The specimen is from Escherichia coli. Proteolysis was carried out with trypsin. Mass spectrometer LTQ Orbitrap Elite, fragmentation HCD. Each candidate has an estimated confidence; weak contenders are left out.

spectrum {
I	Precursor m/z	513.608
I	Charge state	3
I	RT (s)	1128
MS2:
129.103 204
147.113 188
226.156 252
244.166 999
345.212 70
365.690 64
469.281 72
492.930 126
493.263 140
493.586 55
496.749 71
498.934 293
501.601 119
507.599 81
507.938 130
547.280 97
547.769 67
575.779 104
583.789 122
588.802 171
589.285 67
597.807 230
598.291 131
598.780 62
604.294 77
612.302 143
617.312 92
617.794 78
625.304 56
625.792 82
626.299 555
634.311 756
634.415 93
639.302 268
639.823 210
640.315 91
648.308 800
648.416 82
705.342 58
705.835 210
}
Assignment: RGVC[Carbamidomethyl]TRVYTTTPK 99%
Modifications: carbamidomethylation on C4
Calculated monoisotopic mass: 1537.8035 Da
Intensity explained: 53%
Bonds covered: 6 of 12
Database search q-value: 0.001
Source protein: Small ribosomal subunit protein uS12 (rpsL, P0A7S5)
Protein positions: 31-43
Labelled peaks:
129.10: y1-H2O
147.11: y1
226.16: y2-H2O
244.17: y2
345.21: y3
365.69: b6²⁺
496.75: b8²⁺
507.60: p-H2O³⁺
507.94: p-NH3³⁺
547.28: b9²⁺
588.80: b10-H2O²⁺
589.29: b10-NH3²⁺
597.81: b10²⁺
639.30: b11-H2O²⁺
639.82: b11-NH3²⁺
640.32: b11-NH3²⁺ iso1
648.31: b11²⁺